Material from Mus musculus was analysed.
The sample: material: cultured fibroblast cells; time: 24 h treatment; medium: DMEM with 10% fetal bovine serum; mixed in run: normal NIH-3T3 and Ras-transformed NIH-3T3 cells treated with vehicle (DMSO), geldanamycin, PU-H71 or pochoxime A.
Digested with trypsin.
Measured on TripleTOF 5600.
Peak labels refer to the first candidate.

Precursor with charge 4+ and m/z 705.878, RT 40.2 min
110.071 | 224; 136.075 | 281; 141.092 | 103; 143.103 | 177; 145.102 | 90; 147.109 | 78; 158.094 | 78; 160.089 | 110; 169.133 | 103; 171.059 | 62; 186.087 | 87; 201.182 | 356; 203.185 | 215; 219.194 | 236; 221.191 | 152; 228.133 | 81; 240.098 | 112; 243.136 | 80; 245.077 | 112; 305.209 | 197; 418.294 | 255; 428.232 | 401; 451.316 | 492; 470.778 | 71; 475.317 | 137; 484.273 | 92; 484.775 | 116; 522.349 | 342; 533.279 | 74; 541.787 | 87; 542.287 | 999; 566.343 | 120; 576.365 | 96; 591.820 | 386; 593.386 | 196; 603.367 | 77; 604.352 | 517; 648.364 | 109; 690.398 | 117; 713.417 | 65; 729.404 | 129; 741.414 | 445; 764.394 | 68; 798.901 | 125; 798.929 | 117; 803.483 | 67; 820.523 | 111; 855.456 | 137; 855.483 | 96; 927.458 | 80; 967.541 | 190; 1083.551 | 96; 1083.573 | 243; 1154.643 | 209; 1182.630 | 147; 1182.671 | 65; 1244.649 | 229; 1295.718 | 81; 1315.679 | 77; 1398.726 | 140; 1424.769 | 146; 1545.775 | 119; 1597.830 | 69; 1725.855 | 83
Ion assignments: 451.316 -> y1, 522.349 -> y2, 593.386 -> y3, 820.523 -> y5, 418.294 -> b1, 475.317 -> b2, 604.352 -> b3, 741.414 -> b4, 855.456 -> b5, 428.232 -> b5++, 484.775 -> b6++, 1083.573 -> b7, 542.287 -> b7++, 1182.630 -> b8, 591.820 -> b8++, 1295.718 -> b9, 648.364 -> b9++, 1424.769 -> b10, 690.398 -> y4-NH3, 803.483 -> y5-NH3, 533.279 -> b7-H2O++, 576.365 -> a3, 713.417 -> a4, 1154.643 -> a8, 186.087 -> int(NA), 228.133 -> int(NI), 110.071 -> imm H, 305.209 -> tag ion
Best candidate: [iTRAQ8plex]-LGEHNIDVLEGNEQFINAAK[iTRAQ8plex] isolated at M+1
Reliability: 90%
PTMs: an iTRAQ 8-plex tag on the N-terminus and an iTRAQ 8-plex tag on K20
Backbone bonds with an ion: 14 of 19
Order not shown by the fragments: G11-F15, I16-N17